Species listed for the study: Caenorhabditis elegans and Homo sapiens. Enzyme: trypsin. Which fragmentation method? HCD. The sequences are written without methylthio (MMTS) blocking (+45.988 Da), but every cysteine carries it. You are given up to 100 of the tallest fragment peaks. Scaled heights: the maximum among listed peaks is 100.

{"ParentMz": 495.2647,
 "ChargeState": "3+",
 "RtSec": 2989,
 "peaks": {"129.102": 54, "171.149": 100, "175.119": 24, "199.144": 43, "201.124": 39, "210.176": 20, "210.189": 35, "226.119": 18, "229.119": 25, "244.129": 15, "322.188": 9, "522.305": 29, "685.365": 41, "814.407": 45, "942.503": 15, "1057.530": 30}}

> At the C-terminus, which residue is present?
Arginine (R).

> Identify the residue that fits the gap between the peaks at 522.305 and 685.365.
They sit 163.060 apart, and that matches tyrosine (Y) (residue mass 163.063).

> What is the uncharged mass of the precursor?
With 1.00728 as the proton mass, (m/z − 1.00728) × 3 = 1482.772 Da.

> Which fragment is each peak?
175.119 [y1] | 322.188 [y2] | 522.305 [y4] | 685.365 [y5] | 814.407 [y6] | 942.503 [y7] | 1057.530 [y8] | 199.144 [b2] | 171.149 [a2] | 201.124 [internal-SI] | 229.119 [internal-VE] | 244.129 [internal-DK]

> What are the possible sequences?
- VVVEDKEYSIFR, 99%

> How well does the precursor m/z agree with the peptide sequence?
Computed m/z 495.2646, giving +0.3 ppm error.

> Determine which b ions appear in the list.
b2.